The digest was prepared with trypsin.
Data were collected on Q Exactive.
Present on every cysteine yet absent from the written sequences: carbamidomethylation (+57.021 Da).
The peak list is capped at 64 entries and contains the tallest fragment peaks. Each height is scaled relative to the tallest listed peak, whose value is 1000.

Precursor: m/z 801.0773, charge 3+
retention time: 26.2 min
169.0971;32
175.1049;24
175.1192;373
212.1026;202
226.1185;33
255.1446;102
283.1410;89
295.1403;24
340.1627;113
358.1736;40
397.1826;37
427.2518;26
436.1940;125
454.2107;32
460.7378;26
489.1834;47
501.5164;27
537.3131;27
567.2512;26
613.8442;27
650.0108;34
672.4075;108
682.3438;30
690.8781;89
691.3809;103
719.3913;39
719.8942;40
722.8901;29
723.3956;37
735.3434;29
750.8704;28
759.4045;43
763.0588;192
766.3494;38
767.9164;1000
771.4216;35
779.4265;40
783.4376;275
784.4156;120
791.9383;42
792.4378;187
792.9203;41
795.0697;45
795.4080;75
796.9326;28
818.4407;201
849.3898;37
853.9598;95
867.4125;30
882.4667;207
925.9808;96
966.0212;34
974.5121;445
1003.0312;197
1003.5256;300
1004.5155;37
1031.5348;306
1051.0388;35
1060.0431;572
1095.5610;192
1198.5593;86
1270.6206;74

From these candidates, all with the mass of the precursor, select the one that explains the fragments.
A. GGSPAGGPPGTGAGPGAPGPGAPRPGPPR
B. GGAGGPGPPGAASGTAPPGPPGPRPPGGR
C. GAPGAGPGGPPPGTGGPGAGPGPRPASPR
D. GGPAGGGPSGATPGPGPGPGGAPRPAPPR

Option: D; peptide: GGPAGGGPSGATPGPGPGPGGAPRPAPPR. Match counts for b and y ions: 5 for A, 6 for B, 4 for C and 21 for D.

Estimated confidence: 99%
Identified fragments:
767.9164: y17^2
1060.0431: y25^2
974.5121: y22^2
175.1192: y1
1031.5348: y24^2
1003.5256: y23^2 M+1
882.4667: y20^2
212.1026: b3
818.4407: y18^2
1003.0312: y23^2
1095.5610: y26^2
763.0588: y27^3
436.1940: b7-H2O
340.1627: b5
691.3809: y15^2 M+1
255.1446: y2-NH3
925.9808: y21^2
853.9598: y19^2
690.8781: y15^2
283.1410: b4
795.4080: parent-NH3^3
795.0697: parent-H2O^3
759.4045: y17-NH3^2
719.8942: y16^2 M+1
719.3913: y16^2
766.3494: b11
849.3898: b12-H2O
397.1826: b6
1051.0388: y25-H2O^2
226.1185: GPA internal
454.2107: b7
169.0971: PA internal
537.3131: y5
613.8442: y13^2